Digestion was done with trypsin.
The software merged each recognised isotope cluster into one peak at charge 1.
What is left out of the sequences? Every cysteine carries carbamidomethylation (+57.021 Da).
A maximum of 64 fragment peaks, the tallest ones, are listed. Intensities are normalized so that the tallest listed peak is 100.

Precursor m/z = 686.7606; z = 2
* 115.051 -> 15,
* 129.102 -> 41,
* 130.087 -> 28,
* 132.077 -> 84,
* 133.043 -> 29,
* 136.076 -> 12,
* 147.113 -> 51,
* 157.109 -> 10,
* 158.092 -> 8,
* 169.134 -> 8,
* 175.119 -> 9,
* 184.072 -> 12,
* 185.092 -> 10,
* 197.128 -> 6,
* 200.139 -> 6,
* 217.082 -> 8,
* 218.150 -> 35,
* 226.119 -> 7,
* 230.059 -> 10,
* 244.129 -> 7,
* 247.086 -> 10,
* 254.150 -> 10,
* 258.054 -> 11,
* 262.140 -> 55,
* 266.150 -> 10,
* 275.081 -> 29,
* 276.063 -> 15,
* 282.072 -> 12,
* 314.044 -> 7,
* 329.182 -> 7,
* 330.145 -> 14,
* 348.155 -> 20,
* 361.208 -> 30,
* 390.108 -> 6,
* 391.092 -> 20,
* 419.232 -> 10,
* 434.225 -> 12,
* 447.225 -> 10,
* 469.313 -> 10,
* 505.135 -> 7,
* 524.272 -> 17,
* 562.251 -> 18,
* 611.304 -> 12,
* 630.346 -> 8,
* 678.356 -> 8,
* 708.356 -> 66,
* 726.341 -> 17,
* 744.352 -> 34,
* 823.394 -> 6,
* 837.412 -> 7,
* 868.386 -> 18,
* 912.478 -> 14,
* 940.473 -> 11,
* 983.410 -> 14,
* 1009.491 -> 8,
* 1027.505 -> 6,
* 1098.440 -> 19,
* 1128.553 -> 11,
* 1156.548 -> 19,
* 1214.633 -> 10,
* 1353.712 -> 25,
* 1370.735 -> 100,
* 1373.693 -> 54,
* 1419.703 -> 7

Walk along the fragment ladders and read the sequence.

The precursor, m/z 686.7606 with charge state 2+, has neutral mass 1371.507 Da.

y series | from C-terminus | start H2O + H+ (19.018):
y1 147.113: +128.095 = K
y2 262.140: +115.027 = D
y3 361.208: +99.068 = V
y4 524.272: +163.064 = Y
y5 611.304: +87.032 = S
y6 708.356: +97.052 = P
y7 868.386: +160.030 = C(+57.02)
y8 983.410: +115.024 = D
y9 1098.440: +115.030 = D
From: last y ion; to: whole peptide (MH+); difference: 274.07 = possibly C(+57.02) + N

Take a proton (1.007) as the start and read the b series from the N-terminus:
b2 275.081: +274.074 = possibly C(+57.02) + N
b3 390.108: +115.027 = D
b4 505.135: +115.027 = D

Putting the steps together: (274.074 Da)DDCPSYVDK. This is not a full sequence.

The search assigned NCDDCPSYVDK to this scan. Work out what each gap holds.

274.074 = NC(+57.02) (calculated 274.074)
The peptide's calculated mass is 1371.507 Da.

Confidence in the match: high, 99%
Fragment assignments: 708.356 (y(6)) | 262.140 (y(2)) | 147.113 (y(1)) | 129.102 (y(1)-H2O) | 361.208 (y(3)) | 133.043 (imm C(cam)) | 275.081 (b(2)) | 130.087 (y(1)-NH3) | 348.155 (int. PSY) | 391.092 (int. CDD) | 1098.440 (y(9)) | 868.386 (y(7)) | 562.251 (int. PSYVD) | 524.272 (y(4)) | 983.410 (y(8)) | 330.145 (int. PSY-H2O) | 136.076 (imm Y) | 611.304 (y(5)) | 258.054 (b(2)-NH3) | 447.225 (int. PSYV) | 247.086 (a(2)) | 505.135 (b(4)) | 244.129 (y(2)-H2O) | 390.108 (b(3))